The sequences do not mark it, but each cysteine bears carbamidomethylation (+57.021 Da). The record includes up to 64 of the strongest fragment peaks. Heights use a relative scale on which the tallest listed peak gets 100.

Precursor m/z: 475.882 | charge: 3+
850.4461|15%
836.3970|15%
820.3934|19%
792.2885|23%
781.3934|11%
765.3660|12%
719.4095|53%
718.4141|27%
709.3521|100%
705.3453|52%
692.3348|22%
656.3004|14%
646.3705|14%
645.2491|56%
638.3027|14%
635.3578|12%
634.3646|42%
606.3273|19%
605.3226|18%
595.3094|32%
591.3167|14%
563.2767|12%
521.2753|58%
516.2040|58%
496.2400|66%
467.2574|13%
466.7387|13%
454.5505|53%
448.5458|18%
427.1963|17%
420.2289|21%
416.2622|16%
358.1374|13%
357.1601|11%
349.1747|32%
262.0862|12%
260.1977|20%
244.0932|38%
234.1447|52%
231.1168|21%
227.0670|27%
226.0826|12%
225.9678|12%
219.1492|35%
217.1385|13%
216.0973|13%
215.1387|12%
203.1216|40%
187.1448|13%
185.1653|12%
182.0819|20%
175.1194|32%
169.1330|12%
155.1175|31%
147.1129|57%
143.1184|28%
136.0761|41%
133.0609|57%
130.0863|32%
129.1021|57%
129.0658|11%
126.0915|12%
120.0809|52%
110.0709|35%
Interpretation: RDEDEM(+15.99)ITCLK [99%]
Modifications: oxidation on M6
Chemical formula: C56H96N16O23S2
Theoretical neutral mass: 1424.6276 Da
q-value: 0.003
Order taken from the database: R1-D4
Labelled peaks: y(1)-H2O (129.1021); y(1)-NH3 (130.0863); y(1) (147.1129); y(2) (260.1977); y(3) (420.2289); precursor-CH4SO+++ (454.5505); b(4) (516.2040); y(4) (521.2753); y(5) (634.3646); b(5) (645.2491); y(6) (781.3934); b(6) (792.2885)

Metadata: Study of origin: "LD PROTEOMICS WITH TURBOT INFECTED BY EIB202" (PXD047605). Source organism: Scophthalmus maximus. Recorded for this sample: material: liver lipid droplets; time: 48 hours post-injection; treatment: PBS injection (control). The sample was digested using trypsin. The fragmentation method was HCD, and the measurements were made on Q Exactive HF.